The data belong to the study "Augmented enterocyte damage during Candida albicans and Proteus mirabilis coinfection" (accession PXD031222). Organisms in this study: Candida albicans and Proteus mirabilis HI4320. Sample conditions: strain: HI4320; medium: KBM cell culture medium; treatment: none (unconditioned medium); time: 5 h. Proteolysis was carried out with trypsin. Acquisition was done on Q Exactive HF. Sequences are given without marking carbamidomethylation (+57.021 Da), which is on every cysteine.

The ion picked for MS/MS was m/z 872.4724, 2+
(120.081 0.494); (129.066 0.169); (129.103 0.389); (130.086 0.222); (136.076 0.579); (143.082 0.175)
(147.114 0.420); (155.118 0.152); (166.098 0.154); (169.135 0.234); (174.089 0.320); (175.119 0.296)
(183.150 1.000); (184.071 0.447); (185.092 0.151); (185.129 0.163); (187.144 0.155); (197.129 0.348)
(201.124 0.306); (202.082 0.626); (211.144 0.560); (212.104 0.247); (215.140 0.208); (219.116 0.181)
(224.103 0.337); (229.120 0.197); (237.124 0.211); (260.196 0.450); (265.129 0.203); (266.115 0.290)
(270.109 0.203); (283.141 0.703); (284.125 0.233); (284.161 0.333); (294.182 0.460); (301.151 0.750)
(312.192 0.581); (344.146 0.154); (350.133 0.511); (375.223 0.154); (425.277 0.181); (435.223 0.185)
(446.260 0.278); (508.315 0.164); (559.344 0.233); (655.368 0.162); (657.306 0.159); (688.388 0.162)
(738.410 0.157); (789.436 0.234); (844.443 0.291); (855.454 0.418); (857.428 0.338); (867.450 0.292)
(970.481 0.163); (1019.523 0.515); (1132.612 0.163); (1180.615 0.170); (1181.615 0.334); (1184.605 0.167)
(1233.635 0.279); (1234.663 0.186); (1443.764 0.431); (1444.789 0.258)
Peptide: NSVPLTLTETEIADLK
Est. probability: 0.99
Mods: none
Share of listed intensity explained: 41%
Cleavages seen: 11 of 15
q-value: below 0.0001
Protein match: Pantothenate kinase (coaA, B4F1H9)
Residues the ladder does not order: N1-S2, P4-T6, T8-E9
Peaks accounted for:
ion	m/z
b3	301.151
b3-18	283.141
b2	202.082
internal PLT	312.192
y9	1019.523
internal PLT-18	294.182
y2	260.196
b2-18	184.071
y1	147.114
y1-18	129.103
internal SVP	284.161
a2	174.089
y4	446.260
y7	789.436
b3-17	284.125
y5	559.344
y1-17	130.086
internal PLTL	425.277
y10	1132.612
y6	688.388
internal PLTLTE	655.368
y3	375.223